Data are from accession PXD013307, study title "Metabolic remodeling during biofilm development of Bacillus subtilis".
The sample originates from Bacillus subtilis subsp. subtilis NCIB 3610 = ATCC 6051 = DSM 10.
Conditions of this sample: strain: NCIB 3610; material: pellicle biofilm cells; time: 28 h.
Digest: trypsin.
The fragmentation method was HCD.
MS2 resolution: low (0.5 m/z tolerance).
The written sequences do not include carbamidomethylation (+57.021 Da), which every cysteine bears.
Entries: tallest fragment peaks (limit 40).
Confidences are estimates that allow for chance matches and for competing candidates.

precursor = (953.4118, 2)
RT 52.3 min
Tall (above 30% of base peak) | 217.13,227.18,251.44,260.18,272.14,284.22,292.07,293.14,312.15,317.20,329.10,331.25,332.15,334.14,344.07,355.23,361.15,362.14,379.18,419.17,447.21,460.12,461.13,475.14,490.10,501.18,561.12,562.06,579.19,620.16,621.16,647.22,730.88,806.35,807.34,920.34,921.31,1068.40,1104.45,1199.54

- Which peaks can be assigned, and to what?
  260.18 [y2 +LK], 331.25 [y3 +A], 460.12 [y4 +E], 620.16 [y5 +C], 806.35 [y6 +W], 920.34 [y7 +N], 217.13 [b2 +ES], 579.19 [b5 +YQA], 362.14 [b3-H2O], 490.10 [b4-H2O], 561.12 [b5-H2O]

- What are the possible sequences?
  ESYQAEMFNWCEALK - 99%